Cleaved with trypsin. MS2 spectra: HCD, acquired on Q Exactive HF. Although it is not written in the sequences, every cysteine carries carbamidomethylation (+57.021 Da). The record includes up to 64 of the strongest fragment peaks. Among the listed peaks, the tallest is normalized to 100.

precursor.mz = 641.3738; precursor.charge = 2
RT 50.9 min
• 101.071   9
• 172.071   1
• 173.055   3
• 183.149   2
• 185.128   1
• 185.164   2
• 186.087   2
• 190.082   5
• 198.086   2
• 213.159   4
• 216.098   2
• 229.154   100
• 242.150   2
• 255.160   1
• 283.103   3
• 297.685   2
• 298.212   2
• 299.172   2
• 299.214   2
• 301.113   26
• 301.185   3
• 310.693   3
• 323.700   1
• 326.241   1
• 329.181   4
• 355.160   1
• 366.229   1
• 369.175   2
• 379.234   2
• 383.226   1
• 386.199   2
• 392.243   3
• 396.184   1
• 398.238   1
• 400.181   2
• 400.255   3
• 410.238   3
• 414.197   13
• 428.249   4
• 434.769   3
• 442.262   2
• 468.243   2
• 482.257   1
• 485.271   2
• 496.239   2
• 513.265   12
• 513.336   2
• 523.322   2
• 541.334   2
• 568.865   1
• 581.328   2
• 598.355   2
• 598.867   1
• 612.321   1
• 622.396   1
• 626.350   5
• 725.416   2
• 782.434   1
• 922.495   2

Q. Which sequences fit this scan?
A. DGQIVIVGTGLPL
Certainty: almost certain, 99%
Not ruled out: none close

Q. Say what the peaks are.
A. y2 229.15, b3 301.11, b4 414.20, b5 513.27, imm. Q 101.07, b6 626.35, int. IV 213.16, int. GTGL 329.18, b2 173.06, b3-H2O 283.10, int. GQ 186.09, int. IV-CO 185.16, b7 725.42, b10-H2O 922.50, b5-NH3 496.24, a5 485.27, a4 386.20, int. GTG-H2O 198.09, int. GQI 299.17, int. QI 242.15, a6 598.36, int. GTG 216.10, int. GQIV 398.24, int. IVI 326.24, b8 782.43, b4-H2O 396.18

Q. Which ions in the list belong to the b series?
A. b2, b3, b4, b5, b6, b7 and b8.

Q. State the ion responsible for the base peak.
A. For m/z 229.154, the assignment is y2: the last 2 residues (PL), charge 1+.

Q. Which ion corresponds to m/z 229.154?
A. The peak at m/z 229.154 comes from y2, that is, the last 2 residues (PL), charge 1+.